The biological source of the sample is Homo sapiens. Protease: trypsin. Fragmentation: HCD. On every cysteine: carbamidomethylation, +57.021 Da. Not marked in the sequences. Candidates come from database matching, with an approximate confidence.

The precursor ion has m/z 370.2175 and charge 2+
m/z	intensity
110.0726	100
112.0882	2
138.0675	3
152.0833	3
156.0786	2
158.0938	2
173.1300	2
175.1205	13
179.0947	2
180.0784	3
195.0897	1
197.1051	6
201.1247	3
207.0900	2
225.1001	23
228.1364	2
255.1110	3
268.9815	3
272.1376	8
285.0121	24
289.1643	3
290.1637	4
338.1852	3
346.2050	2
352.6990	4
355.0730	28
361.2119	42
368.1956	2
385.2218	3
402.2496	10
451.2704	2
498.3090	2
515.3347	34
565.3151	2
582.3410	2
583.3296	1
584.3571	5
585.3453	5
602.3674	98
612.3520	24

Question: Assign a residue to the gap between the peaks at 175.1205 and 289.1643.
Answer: Delta = 114.0438; match: asparagine (N) (residue mass 114.0429).

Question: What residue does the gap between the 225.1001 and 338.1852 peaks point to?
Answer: A residue mass of 113.0841, that of leucine or isoleucine (L/I), matches the observed gap of 113.0851.

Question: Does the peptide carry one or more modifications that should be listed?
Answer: No reportable modification.

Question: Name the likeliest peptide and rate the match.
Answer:
1) HSLLNR	high, 95%

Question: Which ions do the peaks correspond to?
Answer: 110.07: Imm-H, 602.37: y5, 361.21: prec-H2O++, 515.33: y4, 225.10: b2, 175.12: y1, 402.25: y3, 272.14: y2-NH3, 197.11: a2, 585.35: y5-NH3, 584.36: y5-H2O, 338.19: b3, 385.22: y3-NH3, 289.16: y2, 201.12: internal SL, 451.27: b4, 565.32: b5, 158.09: y1-NH3, 112.09: Imm-R-NH3, 173.13: internal SL-CO, 498.31: y4-NH3, 207.09: b2-H2O, 228.14: internal LN

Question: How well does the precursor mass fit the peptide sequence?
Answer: The m/z calculates to 370.2141, so the error is +9.2 ppm.

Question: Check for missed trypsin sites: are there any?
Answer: Zero missed sites.

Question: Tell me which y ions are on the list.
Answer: y1, y2, y3, y4 and y5.